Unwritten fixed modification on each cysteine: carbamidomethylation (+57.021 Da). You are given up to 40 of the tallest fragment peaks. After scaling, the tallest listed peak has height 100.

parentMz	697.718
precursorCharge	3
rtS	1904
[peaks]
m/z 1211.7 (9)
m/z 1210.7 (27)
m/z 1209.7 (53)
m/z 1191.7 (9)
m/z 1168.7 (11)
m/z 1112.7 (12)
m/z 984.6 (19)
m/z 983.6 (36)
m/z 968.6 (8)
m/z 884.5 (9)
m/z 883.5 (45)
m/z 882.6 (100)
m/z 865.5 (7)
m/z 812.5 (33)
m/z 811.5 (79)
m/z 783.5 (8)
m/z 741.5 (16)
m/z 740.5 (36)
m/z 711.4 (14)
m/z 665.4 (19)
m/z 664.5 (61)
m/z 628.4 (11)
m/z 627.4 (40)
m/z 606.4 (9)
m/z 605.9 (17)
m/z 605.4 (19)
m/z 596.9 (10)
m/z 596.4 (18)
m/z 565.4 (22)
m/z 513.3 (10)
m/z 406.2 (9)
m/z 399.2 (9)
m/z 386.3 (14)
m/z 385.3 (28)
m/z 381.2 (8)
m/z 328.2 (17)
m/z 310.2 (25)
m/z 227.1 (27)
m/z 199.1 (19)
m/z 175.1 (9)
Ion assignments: y1 +R 175.1, y3 +PI 385.3, y4 +Q 513.3, y5 +N 627.4, y6 +I 740.5, y9 +TAA 983.6, y10 +E 1112.7, b5 565.4, b6 +V 664.5, y18-18^2+ 968.6, a7 783.5, b7^2+ or y7^2+ 406.2, b11-18^2+ or y11-18^2+ 596.4, y11^2+ or b11^2+ 605.4, y7 or b7 811.5, y8 or b8 882.6, y11-18 or b11-18 1191.7, y11 or b11 1209.7, y5 isotope 628.4, b6 isotope 665.4, y6 isotope 741.5, y9 isotope 984.6
Likeliest peptide: HVNTLVFAPETAAINQPIR
Probability correct: 0.99
Alternatives: -
Elemental formula: C94H151N27O27; Share of listed intensity explained: 67%; Bond coverage: 9 of 18; Neutral mass: 2090.132 Da; Residues whose order the peaks leave open: H1-L5, F7-P9, T11-A13, P17-I18

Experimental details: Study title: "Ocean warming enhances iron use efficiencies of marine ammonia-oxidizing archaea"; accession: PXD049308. Organism(s): Nitrosopumilus maritimus SCM1. Sample details: strain: SCM1; material: whole cells; medium: trace metal clean medium with 1 mM ammonia. Proteolysis was carried out with trypsin. Mass spectrometer used: Orbitrap Fusion. Fragment masses are of low resolution, good to about 0.5 m/z.